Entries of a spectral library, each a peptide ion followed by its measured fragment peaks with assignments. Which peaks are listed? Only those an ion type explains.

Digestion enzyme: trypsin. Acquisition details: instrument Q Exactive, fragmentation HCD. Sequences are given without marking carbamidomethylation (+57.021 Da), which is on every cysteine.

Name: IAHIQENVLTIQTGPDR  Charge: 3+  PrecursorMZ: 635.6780
157.134	7	a2
175.119	76	y1
185.093	9	int. PD-CO
186.123	10	int. NV-CO
187.144	38	int. LT-CO
197.128	15	int. LT-H2O
212.103	9	int. QT-H2O
213.087	12	int. PD
214.119	12	int. NV
215.139	33	int. LT
223.156	7	int. HI-CO
230.113	10	int. QT
242.150	13	int. IQ
251.150	9	int. HI
270.108	9	int. GPD
322.187	62	b3
328.161	12	y6-H2O++
370.171	13	y3-NH3
387.199	21	y3
403.711	18	b7++
407.274	8	a4
427.192	16	y4-NH3
435.272	23	b4
444.220	75	y4
450.245	7	int. AHIQ
453.247	12	b8++
528.241	9	y5-NH3
545.268	100	y5
560.312	7	b10++
563.331	20	b5
655.317	21	y6-H2O
656.302	37	y6-NH3
673.326	84	y6
692.373	22	b6
778.421	6	a7
786.409	40	y7
806.415	70	b7
869.450	9	y8-H2O
877.488	14	a8
887.458	86	y8
905.483	84	b8
982.529	7	y9-H2O
1000.543	28	y9
1018.564	15	b9
1101.603	36	b10-H2O
1119.615	10	b10
Assignment confidence: 99%

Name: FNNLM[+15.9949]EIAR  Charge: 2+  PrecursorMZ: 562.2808
120.081	100	Imm-F
158.092	2	y1-NH3
175.119	8	y1
245.092	3	b2-NH3
246.156	7	y2
262.117	10	b2
359.239	5	y3
376.162	2	b3
488.283	8	y4
571.320	11	y5-CH4SO
635.318	5	y5
684.404	7	y6-CH4SO
748.406	4	y6
798.443	13	y7-CH4SO
862.443	12	y7
912.490	3	y8-CH4SO
Assignment confidence: 99%

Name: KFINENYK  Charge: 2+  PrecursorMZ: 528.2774
120.081	14	Imm-F
129.102	100	y1-H2O
130.086	15	y1-NH3
136.076	23	Imm-Y
147.112	21	y1
216.097	4	int. NE-CO
226.082	4	int. NE-H2O
228.134	4	int. IN
233.165	8	int. FI-CO
244.092	14	int. NE
250.118	3	int. NY-CO
258.159	6	b2-H2O
259.143	7	b2-NH3
261.157	4	int. FI
276.169	8	b2
278.112	3	int. NY
292.164	3	y2-H2O
310.175	13	y2
357.175	5	int. INE
358.136	8	int. NEN
371.243	3	b3-H2O
375.202	5	int. FIN
389.253	3	b3
407.193	6	y3-NH3
424.217	15	y3
471.219	3	int. INEN
486.269	2	b4-NH3
504.247	2	int. FINE
519.764	3	precursor-NH3++
521.198	3	int. NENY
535.251	5	y4-H2O
536.235	3	y4-NH3
553.261	6	y4
615.317	2	b5-NH3
632.343	3	b5
650.277	5	y5-NH3
667.304	18	y5
729.348	3	b6-NH3
763.358	4	y6-NH3
780.389	23	y6
910.437	6	y7-NH3
927.452	26	y7
Assignment confidence: 99%

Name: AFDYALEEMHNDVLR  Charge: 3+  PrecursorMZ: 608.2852
120.081	100	Imm-F
136.076	19	Imm-Y
157.134	12	int. AL-CO
175.119	8	y1
185.128	5	int. AL
191.118	44	a2
215.139	4	int. LE-CO
219.112	14	b2
235.107	7	int. YA
243.133	4	int. LE
251.103	23	int. DY-CO
259.093	4	int. EE
263.103	9	int. FD
279.098	15	int. DY
334.141	8	b3
350.134	12	int. DYA
387.271	11	y3
426.167	4	int. FDY
502.302	4	y4
571.768	4	y9++
616.342	12	y5
628.309	4	y10++
663.825	4	y11++
753.396	10	y6
884.444	11	y7
1013.490	10	y8
1142.526	13	y9
1255.618	5	y10
1256.624	6	y10 13C
Assignment confidence: 99%

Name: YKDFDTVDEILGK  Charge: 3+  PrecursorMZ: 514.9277
120.081	34	Imm-F
129.102	82	y1-H2O
130.086	16	y1-NH3
136.076	59	Imm-Y
147.113	27	y1
159.113	5	y3++
173.129	17	int. TV-CO
186.124	20	y2-H2O
187.108	10	y2-NH3
199.071	6	int. DT-H2O
201.124	8	int. TV
204.134	100	y2
215.104	7	int. VD
215.139	8	int. EI-CO
217.082	30	int. DT
235.108	21	int. DF-CO
243.134	6	int. EI
244.129	5	int. KD
245.077	76	int. DE
263.103	13	int. DF
275.139	6	b2-NH3
292.166	16	b2
317.218	87	y3
344.145	9	int. VDE
358.161	56	int. DEI
376.668	5	b6-H2O++
378.131	7	int. DFD
391.199	5	int. KDF
407.193	14	b3
430.303	35	y4
471.246	7	int. DEIL
479.177	13	int. DFDT
506.224	7	int. KDFD
541.334	8	y5-H2O
554.263	9	b4
559.346	22	y5
669.289	15	b5
674.372	100	y6
752.324	18	b6-H2O
770.336	18	b6
773.441	11	y7
Assignment confidence: 99%

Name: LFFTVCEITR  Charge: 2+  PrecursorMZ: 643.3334
120.081	100	Imm-F
173.129	4	int. TV-CO
175.119	8	y1
201.124	3	int. TV
221.128	6	int. FT-CO
231.113	9	int. FT-H2O
233.165	53	a2
249.124	8	int. FT
261.160	24	b2
290.080	4	int. CE
389.249	5	y3
518.297	5	y4
678.323	26	y5
777.398	15	y6
878.439	25	y7
1007.509	4	y8-H2O
1025.508	46	y8
1172.565	3	y9
Assignment confidence: 99%